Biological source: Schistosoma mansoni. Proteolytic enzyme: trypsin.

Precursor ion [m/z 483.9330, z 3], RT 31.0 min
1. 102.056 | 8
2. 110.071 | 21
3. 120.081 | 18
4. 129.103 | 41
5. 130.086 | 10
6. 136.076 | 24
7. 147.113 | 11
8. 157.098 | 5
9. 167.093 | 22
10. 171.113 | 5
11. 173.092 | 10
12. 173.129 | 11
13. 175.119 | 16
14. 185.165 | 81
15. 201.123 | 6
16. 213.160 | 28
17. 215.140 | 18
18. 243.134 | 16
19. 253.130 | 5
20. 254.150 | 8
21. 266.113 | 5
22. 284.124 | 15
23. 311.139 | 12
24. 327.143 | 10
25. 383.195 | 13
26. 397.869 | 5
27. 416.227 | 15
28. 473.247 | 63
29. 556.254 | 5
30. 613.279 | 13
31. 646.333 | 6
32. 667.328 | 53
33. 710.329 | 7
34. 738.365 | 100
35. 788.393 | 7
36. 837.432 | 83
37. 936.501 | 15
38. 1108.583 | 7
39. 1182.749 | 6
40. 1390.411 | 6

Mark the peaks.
{"y1": 175.119, "y4": 416.227, "y5": 473.247, "y6": 667.328, "y7": 738.365, "y8": 837.432, "y9": 936.501, "y11": 1108.583, "b2": 213.160, "a2": 185.165, "internal VA": 171.113, "internal AT": 173.092, "internal TV-CO": 173.129, "internal TV": 201.123, "internal LE-CO": 215.140, "internal LE": 243.134, "imm(E)": 102.056, "imm(H)": 110.071}

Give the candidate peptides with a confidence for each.
#1 VLEATVVAH(+57.02)GPGSR - 90%

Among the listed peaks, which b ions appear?
b2.